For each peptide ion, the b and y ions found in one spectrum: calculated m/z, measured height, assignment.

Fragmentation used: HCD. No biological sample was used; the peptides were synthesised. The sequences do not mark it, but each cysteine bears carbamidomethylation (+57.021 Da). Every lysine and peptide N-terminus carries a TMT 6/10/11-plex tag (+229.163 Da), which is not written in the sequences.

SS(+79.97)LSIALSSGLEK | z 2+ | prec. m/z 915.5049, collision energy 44
317.202, 61 "b1";
376.276, 100 "y1";
484.201, 6 "b2";
505.318, 37 "y2";
618.402, 14 "y3";
675.424, 26 "y4";
762.456, 22 "y5";
849.488, 27 "y6";
868.438, 2 "b6";
962.572, 14 "y7";
1033.609, 17 "y8";
1146.693, 3 "y9";
1233.725, 3 "y10"

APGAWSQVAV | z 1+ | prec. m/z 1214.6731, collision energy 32
288.192, 1 "y3";
301.207, 100 "b1";
398.260, 7 "b2";
416.250, 1 "y4";
455.282, 17 "b3";
526.319, 68 "b4";
689.362, 1 "y6";
712.398, 54 "b5";
799.430, 39 "b6";
914.473, 47 "y9";
927.489, 87 "b7";
1026.557, 57 "b8";
1097.594, 30 "b9"

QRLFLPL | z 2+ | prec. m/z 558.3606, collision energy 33
132.102, 1 "y1";
229.155, 100 "y2";
342.239, 4 "y3";
387.745, 24 "b4++";
444.287, 45 "b5++";
492.813, 23 "b6++";
514.330, 4 "b2";
627.414, 2 "b3";
774.482, 11 "b4";
887.566, 39 "b5"

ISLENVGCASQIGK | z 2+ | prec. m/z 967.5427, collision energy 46
343.254, 96 "b1";
376.276, 33 "y1";
430.286, 100 "b2";
433.297, 54 "y2";
543.370, 36 "b3";
546.381, 22 "y3";
672.413, 61 "b4";
674.440, 7 "y4";
761.472, 5 "y5";
786.456, 58 "b5";
885.524, 9 "b6";
942.546, 9 "b7";
1049.561, 5 "y8";
1102.576, 6 "b8"